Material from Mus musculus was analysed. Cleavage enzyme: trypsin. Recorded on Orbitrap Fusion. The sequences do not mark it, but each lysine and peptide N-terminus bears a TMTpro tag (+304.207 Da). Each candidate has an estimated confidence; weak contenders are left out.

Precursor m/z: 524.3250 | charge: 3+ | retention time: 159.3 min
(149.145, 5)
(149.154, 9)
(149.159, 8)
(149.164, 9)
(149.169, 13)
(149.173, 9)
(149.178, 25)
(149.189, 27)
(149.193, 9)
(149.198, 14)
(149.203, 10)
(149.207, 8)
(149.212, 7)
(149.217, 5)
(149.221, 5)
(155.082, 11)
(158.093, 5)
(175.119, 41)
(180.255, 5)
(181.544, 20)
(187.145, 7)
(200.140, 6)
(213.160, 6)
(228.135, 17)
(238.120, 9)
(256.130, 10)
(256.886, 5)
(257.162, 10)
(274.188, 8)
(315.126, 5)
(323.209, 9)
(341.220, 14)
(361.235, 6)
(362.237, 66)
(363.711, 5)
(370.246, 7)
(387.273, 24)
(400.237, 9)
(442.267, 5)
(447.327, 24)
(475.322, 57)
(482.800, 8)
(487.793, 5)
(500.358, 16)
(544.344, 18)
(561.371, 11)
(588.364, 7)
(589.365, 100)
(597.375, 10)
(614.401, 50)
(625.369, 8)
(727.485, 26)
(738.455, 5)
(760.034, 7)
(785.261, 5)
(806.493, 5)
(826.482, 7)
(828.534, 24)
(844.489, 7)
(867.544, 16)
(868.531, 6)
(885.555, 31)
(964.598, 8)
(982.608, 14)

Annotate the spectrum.
175.119 y1 +R, 274.188 y2 +V, 387.273 y3 +L, 500.358 y4 +I, 614.401 y5 +N, 727.485 y6 +L, 828.534 y7 +T, 885.555 y8 +G, 982.608 y9 +P, 362.237 b1 +G, 475.322 b2 +L, 589.365 b3 +N, 844.489 b6 +PGT, 158.093 y1-NH3, 257.162 y2-NH3, 370.246 y3-NH3, 597.375 y5-NH3, 867.544 y8-H2O, 868.531 y8-NH3, 964.598 y9-H2O, 482.800 y9-H2O^2+, 826.482 b6-H2O, 447.327 a2, 561.371 a3, 155.082 internal PG, 200.140 internal LN-CO, 213.160 internal LV, 228.135 internal LN, 238.120 internal PGT-H2O, 256.130 internal PGT, 341.220 internal LNI, 442.267 internal TLNI

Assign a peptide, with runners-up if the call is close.
GLNPGTLNILVR
Assignment confidence: confident
Alternative assignments: none

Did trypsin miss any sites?
Zero missed sites.